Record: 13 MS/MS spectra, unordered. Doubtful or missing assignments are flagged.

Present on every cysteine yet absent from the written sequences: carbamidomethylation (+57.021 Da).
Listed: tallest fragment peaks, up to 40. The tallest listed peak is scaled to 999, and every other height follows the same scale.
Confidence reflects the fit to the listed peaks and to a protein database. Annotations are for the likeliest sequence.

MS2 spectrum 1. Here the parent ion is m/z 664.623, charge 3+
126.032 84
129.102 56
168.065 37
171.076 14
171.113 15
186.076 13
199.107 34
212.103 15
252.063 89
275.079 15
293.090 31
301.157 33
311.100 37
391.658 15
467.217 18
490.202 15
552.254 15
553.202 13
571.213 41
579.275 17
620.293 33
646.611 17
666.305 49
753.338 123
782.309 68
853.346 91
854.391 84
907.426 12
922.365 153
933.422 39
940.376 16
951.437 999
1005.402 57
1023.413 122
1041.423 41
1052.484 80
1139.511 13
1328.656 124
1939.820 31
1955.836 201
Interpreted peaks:
951.44: y10
922.37: b9-H2O
753.34: y8
1023.41: b10-H2O
853.35: b8
854.39: y9
1052.48: y11
782.31: b7
129.10: y1-H2O
666.31: y7
1041.42: b10
571.21: b5
933.42: y10-H2O
199.11: b2-NH3
467.22: y10-H2O 2+
579.28: y6
940.38: b9
391.66: b7 2+
212.10: internal PN
1139.51: y12
553.20: b5-H2O
Possible identities: {"KSS[Phospho]STPNASTPTSSGNSSSK": "40%", "KSSST[Phospho]PNASTPTSSGNSSSK": "20%", "KS[Phospho]SSTPNASTPTSSGNSSSK": "15%", "KSSS[Phospho]TPNASTPTSSGNSSSK": "15%"}
The site of the modification is ambiguous.
Observed mass: 1990.847 Da

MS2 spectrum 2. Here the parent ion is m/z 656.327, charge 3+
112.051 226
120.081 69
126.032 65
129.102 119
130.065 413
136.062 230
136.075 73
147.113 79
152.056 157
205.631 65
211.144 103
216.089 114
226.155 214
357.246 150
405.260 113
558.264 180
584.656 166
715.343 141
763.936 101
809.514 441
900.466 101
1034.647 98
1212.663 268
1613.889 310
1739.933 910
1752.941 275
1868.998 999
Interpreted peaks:
809.51: y7
1613.89: y14
357.25: y3
129.10: y1-H2O
405.26: y7 2+
763.94: y13 2+
1034.65: y9
147.11: y1
136.08: Y immonium
Possible identities: {"S[Phospho]WSNNYTPKPIELPIK": "75%", "SWS[Phospho]NNYTPKPIELPIK": "10%"}
The site of the modification is ambiguous.
Species: Exaiptasia diaphana
Observed mass: 1965.959 Da

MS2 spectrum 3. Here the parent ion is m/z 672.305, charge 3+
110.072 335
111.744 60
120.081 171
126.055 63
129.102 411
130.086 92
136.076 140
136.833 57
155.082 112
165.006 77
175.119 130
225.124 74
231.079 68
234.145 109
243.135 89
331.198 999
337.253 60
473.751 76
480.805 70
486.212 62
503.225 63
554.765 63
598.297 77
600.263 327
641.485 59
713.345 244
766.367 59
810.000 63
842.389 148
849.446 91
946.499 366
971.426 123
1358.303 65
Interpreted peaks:
331.20: y3
129.10: y1-H2O
946.50: y9
600.26: b6-H3PO4
713.35: b7-H3PO4
120.08: F immonium
842.39: b8-H3PO4
971.43: b9-H3PO4
155.08: internal PG
234.15: y2
130.09: y1-NH3
849.45: y8
243.14: internal EL
473.75: y9 2+
225.12: internal EL-H2O
503.23: internal PGFNS
Possible identities: {"KS[Phospho]DGTELEEPGFNSIPSK": "45%", "KSDGT[Phospho]ELEEPGFNSIPSK": "40%"}
The site of the modification is ambiguous.
Species: Exaiptasia diaphana
Observed mass: 2013.893 Da

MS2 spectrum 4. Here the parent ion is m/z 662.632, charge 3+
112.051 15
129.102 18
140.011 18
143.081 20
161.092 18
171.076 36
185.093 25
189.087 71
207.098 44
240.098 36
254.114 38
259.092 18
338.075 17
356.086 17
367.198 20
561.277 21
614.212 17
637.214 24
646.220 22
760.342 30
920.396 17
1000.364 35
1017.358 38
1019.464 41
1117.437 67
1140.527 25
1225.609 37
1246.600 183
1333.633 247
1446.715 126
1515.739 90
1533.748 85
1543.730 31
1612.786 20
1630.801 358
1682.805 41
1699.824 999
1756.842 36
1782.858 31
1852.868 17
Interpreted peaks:
1699.82: y16-H3PO4
1630.80: y15
1333.63: y12
1246.60: y11
1446.72: y13
1515.74: y14-H2O
1533.75: y14
189.09: b2
171.08: b2-H2O
185.09: internal PS
1612.79: y15-H2O
161.09: a2
129.10: y1-H2O
920.40: b17 2+
338.08: b3-H2O
356.09: b3
Possible identities: {"STS[Phospho]PSISPSLSTDRNNDK": "85%", "S[Phospho]TSPSISPSLSTDRNNDK": "5%"}
The site of the modification is ambiguous.
Species: Exaiptasia diaphana
Observed mass: 1984.874 Da

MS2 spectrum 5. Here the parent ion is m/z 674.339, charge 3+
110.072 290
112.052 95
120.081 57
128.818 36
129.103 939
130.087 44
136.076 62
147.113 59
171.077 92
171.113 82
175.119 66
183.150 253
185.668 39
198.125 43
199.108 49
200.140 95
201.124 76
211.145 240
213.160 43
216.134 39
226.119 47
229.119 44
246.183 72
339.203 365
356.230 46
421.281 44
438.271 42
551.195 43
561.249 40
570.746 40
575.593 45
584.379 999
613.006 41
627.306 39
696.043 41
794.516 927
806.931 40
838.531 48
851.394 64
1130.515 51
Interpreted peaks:
584.38: y5
129.10: y1-H2O
794.52: y7
339.20: internal PLQ
246.18: y2
147.11: y1
199.11: b2-NH3
356.23: y3-H2O
130.09: y1-NH3
421.28: internal LPLP
198.13: b2-H2O
438.27: internal PLQV
216.13: b2
Possible identities: {"KSPS[Phospho]KDEDM[Oxidation]LPLPLQVK": "70%", "KS[Phospho]PSKDEDM[Oxidation]LPLPLQVK": "20%"}
The site of the modification is ambiguous.
Observed mass: 2019.995 Da

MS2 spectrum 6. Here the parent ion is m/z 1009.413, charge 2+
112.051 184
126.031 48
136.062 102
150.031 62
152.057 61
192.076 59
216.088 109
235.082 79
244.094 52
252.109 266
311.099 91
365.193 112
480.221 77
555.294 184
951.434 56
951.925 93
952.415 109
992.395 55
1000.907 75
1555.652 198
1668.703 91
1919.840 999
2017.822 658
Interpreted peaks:
2017.82: p
252.11: b2
1555.65: y14-H3PO4
555.29: y5
365.19: b3
235.08: b2-NH3
480.22: b4
1000.91: p-NH3 2+
Possible identities: {"NHIDS[Phospho]DEDDQTIGGFFK": "65%", "NHIDSDEDDQT[Phospho]IGGFFK": "25%"}
The site of the modification is ambiguous.
Observed mass: 2016.811 Da

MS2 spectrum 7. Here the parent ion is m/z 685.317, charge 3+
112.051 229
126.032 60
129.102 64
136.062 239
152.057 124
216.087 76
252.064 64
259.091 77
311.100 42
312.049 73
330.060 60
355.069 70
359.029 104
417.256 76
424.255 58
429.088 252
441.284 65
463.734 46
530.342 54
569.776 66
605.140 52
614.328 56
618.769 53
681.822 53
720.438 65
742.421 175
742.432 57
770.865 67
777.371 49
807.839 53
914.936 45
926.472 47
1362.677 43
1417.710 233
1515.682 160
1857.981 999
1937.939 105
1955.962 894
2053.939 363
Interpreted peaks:
2053.94: p
742.42: y7
1515.68: y14-H3PO4
417.26: y4
569.78: y11-H3PO4 2+
441.28: b4
720.44: b7-H3PO4
129.10: y1-H2O
424.26: b4-NH3
530.34: y5
618.77: y11 2+
926.47: y9-H3PO4
463.73: y9-H3PO4 2+
Possible identities: {"KALQPIS[Phospho]PDDS[Phospho]PDLGGRK": "90%"}
Observed mass: 2052.929 Da

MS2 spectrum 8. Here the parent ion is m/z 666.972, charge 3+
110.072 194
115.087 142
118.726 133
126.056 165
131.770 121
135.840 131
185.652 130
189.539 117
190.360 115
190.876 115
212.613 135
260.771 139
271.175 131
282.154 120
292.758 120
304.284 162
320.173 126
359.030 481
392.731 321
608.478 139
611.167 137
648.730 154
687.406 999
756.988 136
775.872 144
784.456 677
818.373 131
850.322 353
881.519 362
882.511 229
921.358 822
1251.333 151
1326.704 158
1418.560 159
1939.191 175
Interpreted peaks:
687.41: y6
921.36: b8-H3PO4
784.46: y7
881.52: y8
850.32: b7-H3PO4
392.73: y7 2+
110.07: H immonium
Possible identities: {"S[Phospho]MSYHDFAVPPPKVESK": "70%", "SMS[Phospho]YHDFAVPPPKVESK": "20%"}
The site of the modification is ambiguous.
Observed mass: 1997.894 Da

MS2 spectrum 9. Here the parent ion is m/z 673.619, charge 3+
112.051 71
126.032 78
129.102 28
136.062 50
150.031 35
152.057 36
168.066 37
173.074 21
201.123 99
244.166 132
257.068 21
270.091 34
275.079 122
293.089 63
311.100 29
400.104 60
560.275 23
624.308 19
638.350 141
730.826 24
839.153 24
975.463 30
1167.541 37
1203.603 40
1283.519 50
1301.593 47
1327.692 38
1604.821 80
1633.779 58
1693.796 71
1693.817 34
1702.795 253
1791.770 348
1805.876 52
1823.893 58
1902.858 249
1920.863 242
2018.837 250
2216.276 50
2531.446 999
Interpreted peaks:
1702.80: y15-H3PO4
2018.84: p
638.35: y6
244.17: y2
1633.78: y14
1283.52: b11-H3PO4
1301.59: y11
1203.60: y11-H3PO4
975.46: y8
129.10: y1-H2O
Possible identities: {"MSS[Phospho]FGKPNDRT[Phospho]PPAEPK": "55%", "MS[Phospho]SFGKPNDRT[Phospho]PPAEPK": "35%"}
The site of the modification is ambiguous.
Observed mass: 2017.835 Da

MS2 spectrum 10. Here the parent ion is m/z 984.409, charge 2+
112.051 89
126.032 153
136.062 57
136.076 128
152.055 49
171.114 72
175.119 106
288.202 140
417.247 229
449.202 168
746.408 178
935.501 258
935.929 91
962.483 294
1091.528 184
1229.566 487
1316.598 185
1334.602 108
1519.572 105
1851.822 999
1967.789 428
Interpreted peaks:
962.48: y8
417.25: y3
1091.53: y9
746.41: y6
449.20: b4
288.20: y2
136.08: Y immonium
1334.60: y12-H3PO4
175.12: y1
171.11: b2
Possible identities: {"IGYDSS[Phospho]SSESESELEIR": "40%", "IGYDSSS[Phospho]SESESELEIR": "25%", "IGYDSSSS[Phospho]ESESELEIR": "25%", "IGYDS[Phospho]SSSESESELEIR": "5%"}
The site of the modification is ambiguous.
Observed mass: 1966.803 Da

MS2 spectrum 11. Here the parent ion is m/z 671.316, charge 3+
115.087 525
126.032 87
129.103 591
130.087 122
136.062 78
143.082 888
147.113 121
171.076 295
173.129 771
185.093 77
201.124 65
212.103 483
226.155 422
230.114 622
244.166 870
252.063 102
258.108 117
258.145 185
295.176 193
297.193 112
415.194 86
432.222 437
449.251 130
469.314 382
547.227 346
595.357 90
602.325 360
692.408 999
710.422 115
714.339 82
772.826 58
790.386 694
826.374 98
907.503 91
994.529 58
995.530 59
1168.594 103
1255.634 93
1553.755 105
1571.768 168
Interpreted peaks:
692.41: y7-H3PO4
143.08: b2
244.17: y2
173.13: internal SL-CO
790.39: y7
230.11: b3
129.10: y1-H2O
115.09: a2
212.10: b3-H2O
226.16: y2-H2O
469.31: y4
547.23: internal PGS[Phospho]PK
258.15: internal SLG
1571.77: y17-H3PO4
130.09: y1-NH3
147.11: y1
1168.59: y12-H3PO4
826.37: y17-H2O 2+
1255.63: y13-H3PO4
907.50: y9-H3PO4
595.36: y6-H3PO4
201.12: internal SL
995.53: y10-H3PO4 isotope
994.53: y10-H3PO4
Possible identities: {"AASLGASTSSSSNTPGS[Phospho]PKPK": "99%"}
Species: Exaiptasia diaphana
Observed mass: 2010.926 Da

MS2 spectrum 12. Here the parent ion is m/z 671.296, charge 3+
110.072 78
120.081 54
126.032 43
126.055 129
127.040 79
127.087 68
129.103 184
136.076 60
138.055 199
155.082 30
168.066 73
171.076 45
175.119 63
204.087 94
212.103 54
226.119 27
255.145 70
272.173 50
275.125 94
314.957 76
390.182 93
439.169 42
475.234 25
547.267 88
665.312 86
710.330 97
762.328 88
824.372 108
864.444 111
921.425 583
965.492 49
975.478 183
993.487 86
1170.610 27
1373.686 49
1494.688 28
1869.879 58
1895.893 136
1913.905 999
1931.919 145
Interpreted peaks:
921.43: y8
824.37: y7
710.33: y6
390.18: b7-H3PO4 2+
547.27: y5
665.31: b6-H3PO4
993.49: b9-H3PO4
255.15: y2-NH3
175.12: y1
136.08: Y immonium
272.17: y2
439.17: b7 2+
Possible identities: {"[Gln->pyro-Glu]-QRGS[Phospho]RDNLTPNYGSMPR": "98%"}
Species: Exaiptasia diaphana
Observed mass: 2010.866 Da

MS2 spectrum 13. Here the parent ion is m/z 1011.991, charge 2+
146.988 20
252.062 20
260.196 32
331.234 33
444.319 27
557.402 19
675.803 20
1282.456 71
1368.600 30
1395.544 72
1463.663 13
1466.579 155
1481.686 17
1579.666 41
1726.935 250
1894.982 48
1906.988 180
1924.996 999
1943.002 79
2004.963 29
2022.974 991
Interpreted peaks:
2022.97: p
1726.94: y16
1466.58: b13
1395.54: b12
1282.46: b11
1579.67: b14
331.23: y3
260.20: y2
1368.60: b13-H3PO4
444.32: y4
557.40: y5
1481.69: b14-H3PO4
Possible identities: {"[Acetyl]-SS[Phospho]PSRDQESDALALLALK": "80%", "[Acetyl]-S[Phospho]SPSRDQESDALALLALK": "5%"}
The site of the modification is ambiguous.
Species: Exaiptasia diaphana
Observed mass: 2021.967 Da

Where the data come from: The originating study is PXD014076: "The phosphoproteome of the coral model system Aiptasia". The sample was obtained from Exaiptasia diaphana. Urea lysis, FASP trypsin/Lys-C digestion, high pH reversed-phase fractionation, TiO2 phosphopeptide enrichment, nanoLC on C18 with Q Exactive HF (DDA) or Orbitrap Fusion Lumos (DIA). The proteins had been digested by trypsin. The peak lists were processed by MaxQuant, which moves fragments of known charge to their 1+ m/z.